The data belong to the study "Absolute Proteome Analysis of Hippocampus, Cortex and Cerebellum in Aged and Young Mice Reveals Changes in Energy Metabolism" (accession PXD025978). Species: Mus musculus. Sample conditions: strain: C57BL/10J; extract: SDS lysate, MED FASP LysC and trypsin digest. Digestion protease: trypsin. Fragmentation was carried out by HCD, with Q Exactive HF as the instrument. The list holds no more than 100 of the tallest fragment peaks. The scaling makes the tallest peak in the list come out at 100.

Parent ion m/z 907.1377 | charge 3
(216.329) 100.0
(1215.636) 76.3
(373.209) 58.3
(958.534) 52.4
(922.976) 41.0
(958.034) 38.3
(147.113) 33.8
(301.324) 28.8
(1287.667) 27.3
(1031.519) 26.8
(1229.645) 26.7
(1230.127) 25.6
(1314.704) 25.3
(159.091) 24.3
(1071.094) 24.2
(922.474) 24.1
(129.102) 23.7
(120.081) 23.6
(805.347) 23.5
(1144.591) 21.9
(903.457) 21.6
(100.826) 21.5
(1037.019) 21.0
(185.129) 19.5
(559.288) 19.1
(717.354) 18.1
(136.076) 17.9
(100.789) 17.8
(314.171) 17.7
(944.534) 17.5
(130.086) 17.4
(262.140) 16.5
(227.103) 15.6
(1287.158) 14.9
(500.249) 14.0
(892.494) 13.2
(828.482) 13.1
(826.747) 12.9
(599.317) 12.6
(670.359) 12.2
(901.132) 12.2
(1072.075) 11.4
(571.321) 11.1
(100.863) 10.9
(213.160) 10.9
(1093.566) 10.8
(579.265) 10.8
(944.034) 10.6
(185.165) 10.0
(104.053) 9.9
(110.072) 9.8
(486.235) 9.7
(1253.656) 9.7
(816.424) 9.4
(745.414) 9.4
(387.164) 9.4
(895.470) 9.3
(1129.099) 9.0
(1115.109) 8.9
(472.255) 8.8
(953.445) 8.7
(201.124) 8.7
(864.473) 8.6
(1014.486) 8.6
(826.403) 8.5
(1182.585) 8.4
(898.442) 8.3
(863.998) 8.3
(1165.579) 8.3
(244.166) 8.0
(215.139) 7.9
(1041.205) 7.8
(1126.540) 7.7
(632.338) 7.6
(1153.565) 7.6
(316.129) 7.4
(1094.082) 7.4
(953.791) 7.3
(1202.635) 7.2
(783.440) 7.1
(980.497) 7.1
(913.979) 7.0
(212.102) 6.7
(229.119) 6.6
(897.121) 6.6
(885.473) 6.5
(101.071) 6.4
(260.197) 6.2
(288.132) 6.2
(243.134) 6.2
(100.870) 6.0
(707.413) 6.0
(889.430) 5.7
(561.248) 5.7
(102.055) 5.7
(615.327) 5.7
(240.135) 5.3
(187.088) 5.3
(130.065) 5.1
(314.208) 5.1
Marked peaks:
m/z 147.11: y1
m/z 262.14: y2
m/z 579.27: y5
m/z 805.35: y7
m/z 201.12: b2
m/z 707.41: b13 2+
m/z 828.48: b15 2+
m/z 864.00: b16 2+
m/z 958.03: b18 2+
m/z 1071.09: b20 2+
m/z 1229.65: b23 2+
m/z 1287.16: b24 2+
m/z 129.10: y1-H2O
m/z 130.09: y1-NH3
m/z 187.09: y3-H2O 2+
m/z 561.25: y5-H2O
m/z 1144.59: y21-H2O 2+
m/z 571.32: b10-NH3 2+
m/z 901.13: p-H2O 3+
m/z 314.17: int LEA
m/z 314.21: int VLT
m/z 101.07: immonium Q
m/z 102.06: immonium E
m/z 104.05: immonium M
m/z 120.08: immonium F
m/z 958.53: b18 2+ M+1
m/z 1287.67: b24 2+ M+1
Assignment: SIRGVLTQFRAALLEAGMPESTEDK
Assignment confidence: 90%
Molecular formula: C117H195N33O39S; Calculated mass: 2718.4011 Da; Mass error: -3.6 ppm; Matched intensity: 30%; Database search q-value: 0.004; Taxon: Mus musculus